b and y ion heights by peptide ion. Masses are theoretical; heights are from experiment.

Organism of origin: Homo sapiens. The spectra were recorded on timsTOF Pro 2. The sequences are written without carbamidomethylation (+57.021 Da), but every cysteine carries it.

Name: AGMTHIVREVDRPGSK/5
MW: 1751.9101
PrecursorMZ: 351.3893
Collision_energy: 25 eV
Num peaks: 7
388.219 36 y4
544.320 38 y5
571.817 100 y10 2+
628.359 97 y11 2+
659.347 7 y6
760.394 39 b14 2+
887.458 59 y8

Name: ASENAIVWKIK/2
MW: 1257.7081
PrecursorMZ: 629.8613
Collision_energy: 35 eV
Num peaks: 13
288.119 59 b3
388.292 48 y3
473.199 92 b5
574.371 100 y4
586.283 42 b6
673.440 42 y5
685.352 42 b7
786.524 48 y6
857.561 21 y7
871.431 8 b8
971.604 42 y8
1100.646 5 y9
1112.610 38 b10

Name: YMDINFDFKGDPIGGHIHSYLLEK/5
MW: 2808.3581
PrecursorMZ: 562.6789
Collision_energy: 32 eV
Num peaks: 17
389.239 52 y3
410.138 61 b3
502.324 61 y4
523.222 18 b4
570.314 100 y9 2+
598.825 71 y10 2+
627.336 56 y11 2+
665.387 50 y5
673.790 55 b11 2+
752.419 42 y6
789.917 61 y14 2+
818.428 84 y15 2+
889.478 66 y7
1002.562 74 y8
1253.664 39 y11
1346.572 33 b11
1366.748 25 y12

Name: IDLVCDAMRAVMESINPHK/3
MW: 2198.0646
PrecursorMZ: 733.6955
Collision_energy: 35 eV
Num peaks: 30
342.202 47 b3
381.224 31 y3
441.271 62 b4
478.237 57 y8 2+
495.267 29 y4
537.757 72 b9 2+
563.290 37 y10 2+
573.276 60 b10 2+
608.352 32 y5
641.340 60 y11 2+
688.330 42 b12 2+
695.383 40 y6
706.860 48 y12 2+
716.328 21 b6
742.379 35 y13 2+
787.365 22 b7
799.893 44 y14 2+
824.426 40 y7
879.908 100 y15 2+
918.406 34 b8
929.442 56 y16 2+
955.467 47 y8
985.984 58 y17 2+
1026.987 18 b18 2+
1043.498 67 y18 2+
1074.507 23 b9
1125.572 58 y10
1145.544 39 b10
1244.613 54 b11
1375.653 24 b12

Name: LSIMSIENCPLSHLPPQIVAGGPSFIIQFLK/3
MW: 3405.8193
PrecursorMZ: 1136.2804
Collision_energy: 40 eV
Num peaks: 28
407.265 38 y3
445.248 82 b4
532.280 91 b5
535.324 50 y4
575.337 86 y10 2+
645.364 43 b6
761.492 27 y6
809.472 46 y15 2+
846.926 65 b15 2+
906.525 9 y17 2+
908.560 38 y7
959.482 65 b17 2+
1016.024 91 b18 2+
1065.558 71 b19 2+
1092.645 71 y9
1101.077 74 b20 2+
1129.587 100 b21 2+
1149.667 43 y10
1158.098 54 b22 2+
1180.180 26 y22 2+
1206.688 71 y11
1258.617 92 b11
1260.196 43 y23 2+
1277.725 29 y12
1381.739 51 y25 2+
1438.281 46 y26 2+
1481.797 43 y27 2+
1500.788 71 b28 2+

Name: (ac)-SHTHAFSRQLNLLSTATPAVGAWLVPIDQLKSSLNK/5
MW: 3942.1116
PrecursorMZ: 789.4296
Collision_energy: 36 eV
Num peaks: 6
547.760 100 b9 2+
604.302 86 b10 2+
868.447 56 b15 2+
966.454 89 b8
1094.513 64 b9
1207.597 63 b10

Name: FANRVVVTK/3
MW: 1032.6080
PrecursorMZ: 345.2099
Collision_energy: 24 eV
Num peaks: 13
248.160 68 y2
294.666 63 b5 2+
347.229 80 y3
351.237 30 y6 2+
408.259 56 y7 2+
443.777 100 y8 2+
446.297 53 y4
489.257 66 b4
545.366 22 y5
588.325 57 b5
687.394 34 b6
786.462 19 b7
815.510 39 y7

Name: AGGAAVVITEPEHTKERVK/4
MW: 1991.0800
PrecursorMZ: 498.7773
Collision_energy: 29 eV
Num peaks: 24
257.124 19 b4
328.162 23 b5
380.737 18 y6 2+
402.282 15 y3
427.230 43 b6
449.267 26 y7 2+
513.788 3 y8 2+
526.298 20 b7
531.325 9 y4
562.315 100 y9 2+
626.836 25 y10 2+
639.382 13 b8
659.420 17 y5
677.360 30 y11 2+
733.902 41 y12 2+
760.468 26 y6
783.436 12 y13 2+
832.970 18 y14 2+
897.526 21 y7
904.007 11 y16 2+
1026.569 23 y8
1123.622 8 y9
1252.664 7 y10
1353.712 10 y11

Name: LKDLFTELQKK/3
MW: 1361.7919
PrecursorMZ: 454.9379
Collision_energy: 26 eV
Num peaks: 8
275.208 100 y2
403.266 54 y3
447.258 73 y7 2+
470.297 67 b4
503.800 60 y8 2+
516.350 64 y4
544.803 69 b9 2+
746.441 49 y6

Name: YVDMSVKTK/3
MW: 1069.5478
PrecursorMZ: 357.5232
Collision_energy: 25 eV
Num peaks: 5
376.255 100 y3
475.324 9 y4
562.356 92 y5
693.396 61 y6
808.423 31 y7